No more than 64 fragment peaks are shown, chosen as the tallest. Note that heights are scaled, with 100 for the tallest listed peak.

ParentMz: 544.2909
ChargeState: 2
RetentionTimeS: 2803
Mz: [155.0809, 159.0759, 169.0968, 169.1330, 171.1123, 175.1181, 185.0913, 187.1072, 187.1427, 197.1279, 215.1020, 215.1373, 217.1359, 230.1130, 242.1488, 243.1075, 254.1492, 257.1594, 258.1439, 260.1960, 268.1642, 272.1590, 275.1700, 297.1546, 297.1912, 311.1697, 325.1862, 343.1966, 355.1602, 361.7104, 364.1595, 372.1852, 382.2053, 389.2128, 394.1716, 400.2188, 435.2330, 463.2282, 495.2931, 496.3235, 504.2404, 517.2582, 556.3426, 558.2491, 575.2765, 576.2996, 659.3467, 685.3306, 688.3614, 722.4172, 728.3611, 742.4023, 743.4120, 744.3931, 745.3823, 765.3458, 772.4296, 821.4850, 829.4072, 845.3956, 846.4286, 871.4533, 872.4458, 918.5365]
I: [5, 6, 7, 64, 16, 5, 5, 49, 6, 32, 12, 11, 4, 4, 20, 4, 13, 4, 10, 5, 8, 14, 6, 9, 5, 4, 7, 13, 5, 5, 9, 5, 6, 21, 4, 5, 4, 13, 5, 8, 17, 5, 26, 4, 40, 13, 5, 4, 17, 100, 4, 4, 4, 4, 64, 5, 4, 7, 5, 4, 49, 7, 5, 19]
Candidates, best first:
1. AGLTGLADNQK (very strong)
Formula: C45H78N14O17
Theoretical neutral mass: 1086.5669 Da
Matched intensity: 39%
Cleavages seen: 7 of 10
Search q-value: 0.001
Matched peaks: y7 = 745.3823; y8 = 846.4286; y5 = 575.2765; y3 = 389.2128; b3 = 242.1488; y6 = 688.3614; y4 = 504.2404; internal GLT = 272.1590; internal GLT-H2O = 254.1492; b4 = 343.1966; y2-NH3 = 258.1439; b4-H2O = 325.1862; y2 = 275.1700; b5-H2O = 382.2053; y3-NH3 = 372.1852; y8-NH3 = 829.4072; b6-H2O = 495.2931; b5 = 400.2188; y5-NH3 = 558.2491; y7-NH3 = 728.3611; y2-H2O = 257.1594

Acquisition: Proteins were subjected to digestion with trypsin. Spectra were recorded on Q Exactive using HCD fragmentation.